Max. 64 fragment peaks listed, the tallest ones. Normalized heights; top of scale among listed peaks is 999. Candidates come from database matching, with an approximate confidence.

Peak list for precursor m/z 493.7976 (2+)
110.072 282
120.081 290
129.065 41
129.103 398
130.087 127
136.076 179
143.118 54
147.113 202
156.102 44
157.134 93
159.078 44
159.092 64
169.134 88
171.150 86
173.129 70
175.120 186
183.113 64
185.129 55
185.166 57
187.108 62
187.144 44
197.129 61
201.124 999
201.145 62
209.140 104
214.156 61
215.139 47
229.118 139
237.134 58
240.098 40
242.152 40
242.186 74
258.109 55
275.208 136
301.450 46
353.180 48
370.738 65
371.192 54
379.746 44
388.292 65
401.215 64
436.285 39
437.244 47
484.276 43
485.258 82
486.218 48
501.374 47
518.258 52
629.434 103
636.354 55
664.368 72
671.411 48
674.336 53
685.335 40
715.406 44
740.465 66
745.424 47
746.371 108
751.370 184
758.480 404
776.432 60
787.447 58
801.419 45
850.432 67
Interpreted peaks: 201.12 a2 | 758.48 y6 | 129.10 y1-18 | 147.11 y1 | 229.12 b2 | 275.21 y2 | 130.09 y1-17 | 629.43 y5 | 740.47 y6-18 | 370.74 y6-18^2 | 388.29 y3 | 371.19 internal-IEQ | 353.18 internal-IEQ-18 | 486.22 b4 | 501.37 y4 | 379.75 y6^2 | 484.28 internal-IEQI | 436.29 y7^2
First choice: DIEQIIKK [0.99]
Modified residues: none
Theoretical neutral mass: 985.5808 Da
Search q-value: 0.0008
Organism: Danio rerio

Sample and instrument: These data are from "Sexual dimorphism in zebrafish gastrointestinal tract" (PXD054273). Species: Danio rerio. The sample: material: gastrointestinal tract. Enzymatic digestion was performed using trypsin. The instrument in this experiment was Q Exactive HF; ions were fragmented by HCD.